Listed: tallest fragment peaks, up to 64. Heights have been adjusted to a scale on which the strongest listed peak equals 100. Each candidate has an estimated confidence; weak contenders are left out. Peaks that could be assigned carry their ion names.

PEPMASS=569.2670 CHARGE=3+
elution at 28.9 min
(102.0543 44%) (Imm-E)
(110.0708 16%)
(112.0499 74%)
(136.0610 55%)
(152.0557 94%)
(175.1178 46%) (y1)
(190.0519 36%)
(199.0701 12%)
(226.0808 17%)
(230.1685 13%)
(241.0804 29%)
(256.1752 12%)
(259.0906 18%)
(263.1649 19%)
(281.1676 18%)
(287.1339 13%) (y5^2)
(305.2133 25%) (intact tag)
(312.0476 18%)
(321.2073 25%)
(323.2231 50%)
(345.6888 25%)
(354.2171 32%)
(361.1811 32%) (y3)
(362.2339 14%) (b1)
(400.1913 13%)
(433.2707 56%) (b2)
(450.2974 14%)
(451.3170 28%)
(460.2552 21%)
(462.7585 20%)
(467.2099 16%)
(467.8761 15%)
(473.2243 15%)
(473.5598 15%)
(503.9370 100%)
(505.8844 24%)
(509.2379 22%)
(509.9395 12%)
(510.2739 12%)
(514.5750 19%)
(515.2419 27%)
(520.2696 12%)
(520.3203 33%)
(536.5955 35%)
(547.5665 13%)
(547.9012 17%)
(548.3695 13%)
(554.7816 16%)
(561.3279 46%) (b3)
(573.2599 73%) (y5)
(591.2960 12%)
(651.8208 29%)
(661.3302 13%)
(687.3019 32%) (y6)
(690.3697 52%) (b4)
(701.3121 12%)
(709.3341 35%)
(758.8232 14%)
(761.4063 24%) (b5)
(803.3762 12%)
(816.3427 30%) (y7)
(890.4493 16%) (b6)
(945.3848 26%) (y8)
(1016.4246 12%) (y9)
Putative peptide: (tmtpro)-GAQEAEENPDADR, 99%
Formula: C62[13C]7H109N19[15N]2O29
Error: -4.9 ppm
Bonds covered: 10 of 12
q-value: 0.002
Measured neutral mass: 1704.779 Da
Order not fixed by the main ion series: P9-D10, A11-D12

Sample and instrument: Sample conditions: fraction: 1. The enzyme used for digestion was trypsin. Ion dissociation was performed by HCD.